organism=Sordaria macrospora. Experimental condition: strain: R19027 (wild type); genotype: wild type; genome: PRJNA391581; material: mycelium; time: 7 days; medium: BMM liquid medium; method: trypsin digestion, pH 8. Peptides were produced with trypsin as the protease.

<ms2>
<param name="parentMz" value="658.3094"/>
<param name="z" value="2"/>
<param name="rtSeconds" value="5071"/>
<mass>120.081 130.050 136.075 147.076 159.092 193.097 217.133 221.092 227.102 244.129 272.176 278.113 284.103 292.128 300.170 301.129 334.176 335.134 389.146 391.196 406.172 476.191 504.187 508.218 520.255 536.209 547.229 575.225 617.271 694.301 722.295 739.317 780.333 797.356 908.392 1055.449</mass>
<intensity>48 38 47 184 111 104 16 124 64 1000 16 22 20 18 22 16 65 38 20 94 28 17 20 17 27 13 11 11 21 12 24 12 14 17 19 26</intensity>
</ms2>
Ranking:
  GYLWNYGAFPQ: 0.99
Chemical formula: C65H82N14O16 | Monoisotopic mass: 1314.6033 Da | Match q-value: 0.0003 | Protein: Inorganic pyrophosphatase (SMACR_00229, A0A8S9A903) | Taxon: Sordaria macrospora | Neutral mass: 1314.604 Da | Peptide ends: one end was not made by the enzyme | Order taken from the database: G1-Y2, N5-Y6, G7-A8
Fragment assignments:
147.076	y1
244.129	y2
391.196	y3
221.092	b2
334.176	b3
520.255	b4
797.356	b6
130.050	y1-NH3
227.102	y2-NH3
617.271	b5-NH3
780.333	b6-NH3
908.392	b8-NH3
193.097	a2
272.176	internal-LW-CO
278.113	internal-NY
292.128	internal-YGA
300.170	internal-LW
301.129	internal-WN
335.134	internal-NYG
406.172	internal-NYGA
120.081	imm F
136.075	imm Y
159.092	imm W